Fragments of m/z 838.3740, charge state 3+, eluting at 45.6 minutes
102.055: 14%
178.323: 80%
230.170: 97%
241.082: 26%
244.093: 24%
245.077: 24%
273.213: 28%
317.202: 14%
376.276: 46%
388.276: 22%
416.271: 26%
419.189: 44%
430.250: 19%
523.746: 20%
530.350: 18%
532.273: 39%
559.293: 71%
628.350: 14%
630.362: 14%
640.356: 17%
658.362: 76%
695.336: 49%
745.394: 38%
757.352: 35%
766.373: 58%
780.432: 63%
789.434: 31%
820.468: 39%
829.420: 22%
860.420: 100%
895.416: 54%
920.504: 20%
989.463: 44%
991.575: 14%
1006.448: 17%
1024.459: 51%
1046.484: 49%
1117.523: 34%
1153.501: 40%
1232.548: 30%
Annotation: y3 419.189, y4 532.273, y5 695.336, y6 766.373, y7 895.416, y8 1024.459, y9 1153.501, b2 430.250, b3 559.293, b4 658.362, b5 745.394, b6 860.420, b7 989.463, b8 1046.484, b9 1117.523, b10 1232.548, y2-H2O 245.077, y8-H2O 1006.448, b4-H2O 640.356, a1 273.213, a4 630.362, DQ internal 244.093, Imm-E 102.055, tag ion 230.170
Proposed peptide: [TMT6plex]-AQ[Deamidated]EVSDEGADQEEEAYLRED (prob. 98%)
Modifications: a TMT 6/10/11-plex tag on the N-terminus and deamidation on Q2
Elemental formula: C100[13C]4H158N25[15N]O46
Mass error: +2.9 ppm
Intensity explained: 68%
Taxon: Mus musculus
Precursor neutral mass: 2512.100 Da
Residues the ladder does not order: A1-Q2, R18-D20

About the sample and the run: The sample originates from Mus musculus. The sample: strain: C57BL/6J; material: quadriceps muscle; extract: TiO2 phosphopeptide enrichment (acetyl-lysine flow-through); sex: male; mixed groups: young, aged, aged + Corylin, pooled reference. Enzyme used for proteolysis: trypsin. Run on Orbitrap Fusion Lumos.